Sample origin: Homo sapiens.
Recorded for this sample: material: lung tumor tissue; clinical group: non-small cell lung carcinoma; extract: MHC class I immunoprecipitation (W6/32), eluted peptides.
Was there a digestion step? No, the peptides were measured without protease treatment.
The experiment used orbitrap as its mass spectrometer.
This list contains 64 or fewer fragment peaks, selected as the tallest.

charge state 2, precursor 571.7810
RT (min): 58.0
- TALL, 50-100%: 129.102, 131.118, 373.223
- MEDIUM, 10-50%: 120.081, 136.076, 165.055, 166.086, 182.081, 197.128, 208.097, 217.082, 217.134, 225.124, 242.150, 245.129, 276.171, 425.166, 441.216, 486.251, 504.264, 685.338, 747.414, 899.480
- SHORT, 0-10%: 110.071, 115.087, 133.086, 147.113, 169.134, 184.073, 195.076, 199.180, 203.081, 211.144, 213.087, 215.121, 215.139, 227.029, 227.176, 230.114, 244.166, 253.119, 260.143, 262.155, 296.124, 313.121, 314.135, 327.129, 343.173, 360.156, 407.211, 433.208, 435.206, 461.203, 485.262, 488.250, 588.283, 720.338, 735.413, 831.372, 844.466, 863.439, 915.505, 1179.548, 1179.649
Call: IQTDPFKMY (0.99)
Modified residues: none
Elemental formula: C53H79N11O15S
Protein match: Microtubule-associated protein 4 (MAP4, P27816)
Fragment annotation: 120.081 -> immonium F, 136.076 -> immonium Y, 182.081 -> y1, 225.124 -> b2-NH3, 242.150 -> b2, 296.124 -> int(TDP-H2O), 313.121 -> y2, 314.135 -> int(TDP), 343.173 -> y5++, 360.156 -> int(DPF), 373.223 -> int(PFK), 407.211 -> b7-NH3++, 441.216 -> y3, 461.203 -> int(TDPF), 488.250 -> int(DPFK), 504.264 -> int(PFKM), 588.283 -> y4, 685.338 -> y5